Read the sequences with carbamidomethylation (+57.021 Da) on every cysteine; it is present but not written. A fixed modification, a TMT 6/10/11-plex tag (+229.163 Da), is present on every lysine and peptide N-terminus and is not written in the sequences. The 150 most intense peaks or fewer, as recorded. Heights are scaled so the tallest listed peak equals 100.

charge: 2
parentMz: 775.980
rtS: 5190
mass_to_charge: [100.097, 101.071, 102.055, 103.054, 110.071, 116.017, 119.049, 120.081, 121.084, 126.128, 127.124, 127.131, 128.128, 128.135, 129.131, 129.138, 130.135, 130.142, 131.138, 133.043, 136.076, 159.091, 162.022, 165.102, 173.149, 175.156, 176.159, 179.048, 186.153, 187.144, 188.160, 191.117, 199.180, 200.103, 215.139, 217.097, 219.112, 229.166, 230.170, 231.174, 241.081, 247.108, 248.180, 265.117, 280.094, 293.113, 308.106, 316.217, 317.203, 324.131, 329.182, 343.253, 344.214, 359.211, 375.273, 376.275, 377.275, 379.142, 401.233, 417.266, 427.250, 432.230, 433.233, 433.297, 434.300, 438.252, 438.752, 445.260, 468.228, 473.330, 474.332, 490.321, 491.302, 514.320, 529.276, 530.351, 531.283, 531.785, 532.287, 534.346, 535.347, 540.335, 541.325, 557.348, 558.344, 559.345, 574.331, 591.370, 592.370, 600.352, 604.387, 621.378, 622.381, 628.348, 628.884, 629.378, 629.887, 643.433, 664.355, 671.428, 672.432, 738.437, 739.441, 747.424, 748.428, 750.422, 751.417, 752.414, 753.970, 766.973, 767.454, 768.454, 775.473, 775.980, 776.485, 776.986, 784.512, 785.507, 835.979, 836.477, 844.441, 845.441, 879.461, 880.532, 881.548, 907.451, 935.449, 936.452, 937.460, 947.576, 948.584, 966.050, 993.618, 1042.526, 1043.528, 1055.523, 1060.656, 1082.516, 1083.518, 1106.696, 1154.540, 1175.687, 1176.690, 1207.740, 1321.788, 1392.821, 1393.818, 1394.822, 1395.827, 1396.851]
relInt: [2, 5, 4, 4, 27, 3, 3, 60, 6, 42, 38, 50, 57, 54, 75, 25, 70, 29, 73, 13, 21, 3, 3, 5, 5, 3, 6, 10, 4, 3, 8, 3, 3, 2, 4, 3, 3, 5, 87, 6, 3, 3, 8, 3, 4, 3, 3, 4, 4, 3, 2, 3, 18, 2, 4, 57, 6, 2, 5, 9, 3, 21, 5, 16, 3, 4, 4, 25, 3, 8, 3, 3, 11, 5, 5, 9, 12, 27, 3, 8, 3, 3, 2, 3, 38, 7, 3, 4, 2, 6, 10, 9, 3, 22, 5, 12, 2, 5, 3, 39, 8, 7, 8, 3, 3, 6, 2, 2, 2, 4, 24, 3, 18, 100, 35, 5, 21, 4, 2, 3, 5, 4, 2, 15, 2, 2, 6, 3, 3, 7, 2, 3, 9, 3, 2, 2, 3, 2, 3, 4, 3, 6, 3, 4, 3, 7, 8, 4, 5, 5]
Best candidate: NTLIIYLDK
Confidence: confident, 99%
Mods: only the fixed ones
Molecular formula: C67[13C]8H125N13[15N]2O19
Calculated mass: 1549.9485 Da
Intensity explained: 66%
Cleavages seen: 8 of 8
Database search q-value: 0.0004
Protein match: Complement C3 (C3, Q2UVX4)
Location: 1440-1448
Taxon: Bos taurus
Identified fragments: 775.980 precursor^2 | 230.170 tag ion | 129.131 tag reporter | 131.138 tag reporter | 130.135 tag reporter | 376.275 y1 | 128.128 tag reporter | 128.135 tag reporter | 127.131 tag reporter | 126.128 tag reporter | 671.428 b4 | 558.344 b3 | 127.124 tag reporter | 776.485 precursor^2 isotope | 130.142 tag reporter | 445.260 b2 | 129.138 tag reporter | 767.454 y4 | 136.076 Y immonium | 784.512 b5 | 344.214 b1 | 880.532 y5 | 491.302 y2 | 604.387 y3 | 993.618 y6 | 417.266 a2 | 530.351 a3 | 672.432 b4 isotope | 947.576 b6 | 559.345 b3 isotope | 1175.687 b8 | 750.422 y4-NH3 | 231.174 tag ion isotope | 377.275 y1 isotope | 776.986 precursor^2 2nd isotope | 643.433 a4 | 766.973 precursor-H2O^2 | 1106.696 y7 | 1207.740 y8 | 316.217 a1 | 1060.656 b7 | 768.454 y4 isotope | 1176.690 b8 isotope | 540.335 b3-H2O | 427.250 b2-H2O | 948.584 b6 isotope

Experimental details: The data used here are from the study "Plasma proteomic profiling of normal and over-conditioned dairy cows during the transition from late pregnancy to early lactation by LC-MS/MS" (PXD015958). The origin of the sample is Bos taurus. Conditions of this sample: strain: Holstein; material: blood plasma. Peptides were generated by digestion with trypsin. The instrument was Q Exactive Plus.